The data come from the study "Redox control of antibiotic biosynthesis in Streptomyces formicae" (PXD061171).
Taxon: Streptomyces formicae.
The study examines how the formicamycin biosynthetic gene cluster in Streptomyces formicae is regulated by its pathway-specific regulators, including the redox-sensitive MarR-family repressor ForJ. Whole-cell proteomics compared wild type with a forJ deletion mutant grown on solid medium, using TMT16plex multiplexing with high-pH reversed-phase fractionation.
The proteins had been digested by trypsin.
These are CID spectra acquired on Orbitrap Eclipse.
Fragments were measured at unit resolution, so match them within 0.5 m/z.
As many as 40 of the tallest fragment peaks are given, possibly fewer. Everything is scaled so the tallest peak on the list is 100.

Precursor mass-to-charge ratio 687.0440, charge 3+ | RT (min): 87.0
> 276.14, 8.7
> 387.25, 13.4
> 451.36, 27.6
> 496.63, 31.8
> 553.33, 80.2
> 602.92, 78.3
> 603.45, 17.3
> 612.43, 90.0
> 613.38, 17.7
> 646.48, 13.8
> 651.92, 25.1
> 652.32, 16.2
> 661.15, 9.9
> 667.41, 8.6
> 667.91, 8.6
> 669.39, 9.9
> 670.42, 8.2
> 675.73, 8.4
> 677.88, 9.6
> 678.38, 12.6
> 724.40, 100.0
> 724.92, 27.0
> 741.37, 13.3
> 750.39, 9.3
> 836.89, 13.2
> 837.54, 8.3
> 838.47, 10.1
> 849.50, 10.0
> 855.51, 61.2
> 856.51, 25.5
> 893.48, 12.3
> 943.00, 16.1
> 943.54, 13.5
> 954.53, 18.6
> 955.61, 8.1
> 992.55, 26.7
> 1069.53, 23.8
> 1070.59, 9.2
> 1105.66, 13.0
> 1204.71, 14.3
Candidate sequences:
1) (tmtpro)-DLLGC(cam)ELVNEPGALVR [confident]
Mods: a TMTpro tag on the N-terminus and carbamidomethylation on C5; Formula: C83[13C]7H152N22[15N]2O28S; Share of listed intensity explained: 67%; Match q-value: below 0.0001; From protein: Putative glyoxalase/bleomycin resistance protein, dioxygenase superfamily (KY5_5014c, A0A291QEJ8); Residues: 147-162; Measured neutral mass: 2058.110 Da; Order not fixed by the main ion series: D1-L3, G4-E6, P11-A13
Ions assigned: 724.40 is b10^2 | 612.43 is y6 | 553.33 is b7^2 | 602.92 is b8^2 | 855.51 is y8 | 992.55 is b6 | 856.51 is y8 M+1 | 954.53 is y9 | 613.38 is y6 M+1 | 943.00 is b15^2 | 1204.71 is b8 | 646.48 is b3 | 387.25 is y3 | 741.37 is y7 | 836.89 is b13^2 | 1105.66 is b7 | 893.48 is b14^2 | 838.47 is y8-17 | 955.61 is y9 M+1